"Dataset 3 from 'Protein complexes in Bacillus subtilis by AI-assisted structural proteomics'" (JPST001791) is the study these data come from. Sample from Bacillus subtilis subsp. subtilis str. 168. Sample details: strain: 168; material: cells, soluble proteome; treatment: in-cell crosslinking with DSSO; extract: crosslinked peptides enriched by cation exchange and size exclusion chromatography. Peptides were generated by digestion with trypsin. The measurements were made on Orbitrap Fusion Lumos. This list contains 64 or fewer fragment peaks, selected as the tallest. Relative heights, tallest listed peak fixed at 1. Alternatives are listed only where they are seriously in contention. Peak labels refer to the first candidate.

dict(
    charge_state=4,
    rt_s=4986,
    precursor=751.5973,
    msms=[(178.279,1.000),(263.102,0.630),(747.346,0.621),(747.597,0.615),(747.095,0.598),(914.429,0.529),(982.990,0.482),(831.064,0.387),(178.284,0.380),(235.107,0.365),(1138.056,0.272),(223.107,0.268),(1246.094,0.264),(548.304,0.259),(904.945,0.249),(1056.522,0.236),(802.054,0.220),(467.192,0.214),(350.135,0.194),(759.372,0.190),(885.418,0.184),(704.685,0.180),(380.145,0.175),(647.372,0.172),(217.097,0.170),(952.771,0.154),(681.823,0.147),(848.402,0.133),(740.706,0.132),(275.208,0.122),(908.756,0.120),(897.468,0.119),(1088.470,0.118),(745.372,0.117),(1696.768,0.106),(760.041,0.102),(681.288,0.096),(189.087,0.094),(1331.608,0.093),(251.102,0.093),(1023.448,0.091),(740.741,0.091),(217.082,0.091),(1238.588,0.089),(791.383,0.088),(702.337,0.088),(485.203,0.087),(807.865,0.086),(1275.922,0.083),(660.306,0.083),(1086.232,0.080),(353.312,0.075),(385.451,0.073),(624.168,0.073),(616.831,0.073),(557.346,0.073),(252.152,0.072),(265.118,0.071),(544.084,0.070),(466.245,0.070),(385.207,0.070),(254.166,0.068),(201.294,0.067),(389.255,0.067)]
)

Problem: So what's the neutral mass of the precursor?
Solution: Evaluating 4 × (m/z − 1.00728) gives 3002.360 Da.

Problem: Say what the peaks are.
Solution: 263.102 b2 | 747.346 prec-NH3^4 | 747.597 prec-NH3^4 iso1 | 747.095 prec-H2O^4 | 914.429 y24^3 | 982.990 y18^2 | 831.064 y22^3 | 235.107 a2 | 1138.056 y20^2 | 223.107 internal-SY-CO | 1246.094 y22^2 | 548.304 y5 | 904.945 y16^2 | 1056.522 y19^2 | 802.054 y21^3 | 350.135 b3 | 885.418 y23^3 | 704.685 y19^3 | 380.145 internal-YSE | 647.372 y6 | 952.771 y25^3 | 848.402 y15^2 | 275.208 y2 | 897.468 y8 | 1088.470 b19-H2O^2 | 189.087 internal-ST | 1331.608 y12 | 251.102 internal-SY | 217.082 internal-SE | 791.383 y14^2

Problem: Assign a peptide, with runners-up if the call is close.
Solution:
1. FDSYSEYFGVINHIMDSTSYVSADKK - almost certain